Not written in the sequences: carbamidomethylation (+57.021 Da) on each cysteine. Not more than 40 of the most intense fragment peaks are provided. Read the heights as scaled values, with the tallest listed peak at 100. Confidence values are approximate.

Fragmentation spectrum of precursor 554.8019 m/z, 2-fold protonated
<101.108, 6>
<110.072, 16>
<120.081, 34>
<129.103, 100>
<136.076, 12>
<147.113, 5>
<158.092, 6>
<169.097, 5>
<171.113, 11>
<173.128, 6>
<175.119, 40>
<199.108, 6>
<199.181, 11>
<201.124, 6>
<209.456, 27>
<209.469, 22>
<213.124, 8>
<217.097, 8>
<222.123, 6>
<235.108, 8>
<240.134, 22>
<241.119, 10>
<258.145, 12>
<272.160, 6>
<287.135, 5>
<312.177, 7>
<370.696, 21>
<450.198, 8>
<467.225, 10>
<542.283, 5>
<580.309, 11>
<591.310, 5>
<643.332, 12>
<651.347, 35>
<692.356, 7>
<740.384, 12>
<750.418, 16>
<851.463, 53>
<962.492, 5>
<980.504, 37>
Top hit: KETVAIYER
Confidence: 99%
Mods: none | Chemical formula: C49H81N13O16 | Precursor mass error: -2.9 ppm | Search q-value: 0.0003 | Order taken from the database: Y7-E8
Annotated peaks: y1 = 175.12, y3 = 467.23, y4 = 580.31, y5 = 651.35, y6 = 750.42, y7 = 851.46, y8 = 980.50, b2 = 258.15, y1-NH3 = 158.09, y2-NH3 = 287.14, y3-NH3 = 450.20, y8-H2O = 962.49, b2-H2O = 240.13, b2-NH3 = 241.12, a1 = 101.11, internal-VA = 171.11, internal-TV-CO = 173.13, internal-TV = 201.12, internal-TVA = 272.16, immonium Y = 136.08

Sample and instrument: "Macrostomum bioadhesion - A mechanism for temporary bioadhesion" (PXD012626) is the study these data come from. The specimen is from Macrostomum lignano. Protein cleavage by trypsin. Mass spectrometer: Q Exactive. Fragmentation method: HCD.